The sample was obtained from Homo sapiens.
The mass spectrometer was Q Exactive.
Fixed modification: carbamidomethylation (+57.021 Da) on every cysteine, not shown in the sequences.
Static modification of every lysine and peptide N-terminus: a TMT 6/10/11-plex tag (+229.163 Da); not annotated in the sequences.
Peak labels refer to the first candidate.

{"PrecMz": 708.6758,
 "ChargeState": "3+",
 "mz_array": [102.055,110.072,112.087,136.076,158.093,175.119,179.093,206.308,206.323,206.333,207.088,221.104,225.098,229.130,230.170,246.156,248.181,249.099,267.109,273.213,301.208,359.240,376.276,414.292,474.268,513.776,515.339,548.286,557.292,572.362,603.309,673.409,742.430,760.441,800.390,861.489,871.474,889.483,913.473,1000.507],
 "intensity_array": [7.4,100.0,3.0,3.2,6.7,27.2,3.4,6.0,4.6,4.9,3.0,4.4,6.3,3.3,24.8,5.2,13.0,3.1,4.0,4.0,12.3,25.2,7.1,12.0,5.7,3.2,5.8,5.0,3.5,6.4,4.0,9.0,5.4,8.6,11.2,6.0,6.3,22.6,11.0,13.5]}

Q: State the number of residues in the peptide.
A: Length: 17 residues.

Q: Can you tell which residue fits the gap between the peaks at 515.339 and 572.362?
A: A difference of 57.023 is observed; it matches glycine (G), residue mass 57.021.

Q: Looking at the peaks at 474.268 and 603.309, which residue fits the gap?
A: The residue matching the gap of 129.041 is glutamate (E), residue mass 129.043.

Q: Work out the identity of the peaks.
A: 102.06 imm E; 110.07 imm H; 112.09 imm R-NH3; 158.09 y1-NH3+; 175.12 y1+; 207.09 int HS-H2O; 225.10 int HS; 229.13 y2-NH3+; 230.17 whole tag; 246.16 y2+; 249.10 int EH-H2O; 267.11 int EH; 273.21 a1+; 301.21 b1+; 359.24 y3+; 414.29 b2+; 474.27 y4+; 513.78 b8++; 515.34 b3+; 548.29 b9-H2O++; 557.29 b9++; 572.36 b4+; 603.31 y5+; 673.41 b5+; 742.43 b6-H2O+; 760.44 b6+; 800.39 y7-H3PO4+; 861.49 a7+; 871.47 b7-H2O+; 889.48 b7+; 913.47 y8-H3PO4+; 1000.51 y9-H3PO4+

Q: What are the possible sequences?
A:
1. AITGTSEHSIS(ph)QEDIAR (0.95)

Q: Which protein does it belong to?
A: Vang-like protein 1 (VANGL1, Q8TAA9), residues 78 to 94.

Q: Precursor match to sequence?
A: The theoretical value, m/z 708.6772, yields a relative error of -2.0 ppm.